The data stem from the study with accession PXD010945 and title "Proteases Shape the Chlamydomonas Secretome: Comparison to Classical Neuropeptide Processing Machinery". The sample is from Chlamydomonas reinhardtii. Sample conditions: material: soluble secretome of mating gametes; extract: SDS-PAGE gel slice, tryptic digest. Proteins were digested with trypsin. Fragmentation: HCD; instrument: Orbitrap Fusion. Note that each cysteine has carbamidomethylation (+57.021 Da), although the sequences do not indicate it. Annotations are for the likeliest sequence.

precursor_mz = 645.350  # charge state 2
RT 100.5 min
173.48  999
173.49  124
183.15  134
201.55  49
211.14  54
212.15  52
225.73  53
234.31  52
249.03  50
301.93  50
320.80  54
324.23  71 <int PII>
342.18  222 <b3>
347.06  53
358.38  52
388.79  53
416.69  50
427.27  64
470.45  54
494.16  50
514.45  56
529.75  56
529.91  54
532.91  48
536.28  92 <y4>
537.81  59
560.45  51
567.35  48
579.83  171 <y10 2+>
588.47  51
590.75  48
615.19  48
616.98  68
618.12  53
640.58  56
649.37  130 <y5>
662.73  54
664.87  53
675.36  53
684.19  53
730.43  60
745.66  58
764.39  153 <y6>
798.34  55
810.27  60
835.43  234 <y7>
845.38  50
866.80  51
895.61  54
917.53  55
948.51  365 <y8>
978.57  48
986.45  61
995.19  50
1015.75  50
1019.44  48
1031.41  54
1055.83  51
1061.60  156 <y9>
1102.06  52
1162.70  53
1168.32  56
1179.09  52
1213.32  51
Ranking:
  MPIIADLTYPR	0.99
Mods: none | Backbone bonds with an ion: 7 of 10 | From protein: NAD-dependent epimerase/dehydratase (EZY22, A2PZD2) | Protein positions: 167-177 | Species: Chlamydomonas reinhardtii | Observed mass: 1288.685 Da | Residues the ladder does not order: T8-R11